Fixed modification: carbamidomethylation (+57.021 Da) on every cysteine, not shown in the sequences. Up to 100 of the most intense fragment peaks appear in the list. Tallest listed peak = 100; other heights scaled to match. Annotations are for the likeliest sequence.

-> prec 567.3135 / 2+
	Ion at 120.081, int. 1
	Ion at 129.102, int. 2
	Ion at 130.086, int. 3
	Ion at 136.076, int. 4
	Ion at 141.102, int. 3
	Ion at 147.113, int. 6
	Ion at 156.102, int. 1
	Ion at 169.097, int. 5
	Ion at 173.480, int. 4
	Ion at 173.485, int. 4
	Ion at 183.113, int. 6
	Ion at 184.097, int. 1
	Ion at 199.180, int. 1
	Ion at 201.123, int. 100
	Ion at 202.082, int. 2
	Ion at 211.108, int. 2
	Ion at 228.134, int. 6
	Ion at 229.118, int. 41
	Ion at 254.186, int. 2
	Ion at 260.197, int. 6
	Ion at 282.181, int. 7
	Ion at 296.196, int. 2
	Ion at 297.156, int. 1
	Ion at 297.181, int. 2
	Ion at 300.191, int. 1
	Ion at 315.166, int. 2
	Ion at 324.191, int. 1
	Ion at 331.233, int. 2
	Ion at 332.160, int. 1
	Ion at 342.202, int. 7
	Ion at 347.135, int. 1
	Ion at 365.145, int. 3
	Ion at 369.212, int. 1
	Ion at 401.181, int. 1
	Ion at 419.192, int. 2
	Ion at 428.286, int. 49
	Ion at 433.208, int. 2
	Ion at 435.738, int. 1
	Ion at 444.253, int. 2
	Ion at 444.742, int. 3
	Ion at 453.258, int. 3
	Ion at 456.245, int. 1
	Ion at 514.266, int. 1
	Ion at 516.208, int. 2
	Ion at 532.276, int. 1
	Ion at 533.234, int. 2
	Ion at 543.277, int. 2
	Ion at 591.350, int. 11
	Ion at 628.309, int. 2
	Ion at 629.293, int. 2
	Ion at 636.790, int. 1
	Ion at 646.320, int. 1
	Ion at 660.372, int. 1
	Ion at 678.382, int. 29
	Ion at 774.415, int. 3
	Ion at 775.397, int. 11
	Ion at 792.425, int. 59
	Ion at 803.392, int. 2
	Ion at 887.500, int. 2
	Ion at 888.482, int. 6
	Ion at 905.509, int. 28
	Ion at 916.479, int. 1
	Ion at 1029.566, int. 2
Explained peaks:
- y1, 147.113
- y2, 260.197
- y3, 331.233
- y4, 428.286
- y5, 591.350
- y6, 678.382
- y7, 792.425
- y8, 905.509
- y8 2+, 453.258
- b2, 229.118
- b3, 342.202
- b4, 456.245
- b5, 543.277
- b7, 803.392
- y1-H2O, 129.102
- y1-NH3, 130.086
- y6-H2O, 660.372
- y7-H2O, 774.415
- y7-NH3, 775.397
- y8-H2O, 887.500
- y8-NH3, 888.482
- y8-H2O 2+, 444.253
- y8-NH3 2+, 444.742
- b2-H2O, 211.108
- b3-H2O, 324.191
- a2, 201.123
- PA-CO internal, 141.102
- PA internal, 169.097
- NS internal, 202.082
- LN internal, 228.134
- PAI internal, 282.181
- LNS-H2O internal, 297.156
- LNS internal, 315.166
- YPA internal, 332.160
- NSY-H2O internal, 347.135
- NSY internal, 365.145
- SYPA internal, 419.192
- immonium Y, 136.076
Suggested sequence: DLLNSYPAIK
Posterior probability: 0.99
Alternative assignments: none
Modifications: none | Calculated mass: 1132.6128 Da | Precursor error: -0.3 ppm | Explained intensity: 90% | Cleavages seen: 8 of 9 | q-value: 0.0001 | Protein's organism: Chlamydomonas reinhardtii | Measured neutral mass: 1132.612 Da

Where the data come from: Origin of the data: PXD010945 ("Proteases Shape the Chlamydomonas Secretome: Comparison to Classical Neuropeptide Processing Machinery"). Organism: Chlamydomonas reinhardtii. Conditions of this sample: material: soluble secretome of mating gametes; extract: SDS-PAGE gel slice, tryptic digest. Enzyme used for proteolysis: trypsin. MS/MS on Orbitrap Fusion, fragmentation by HCD.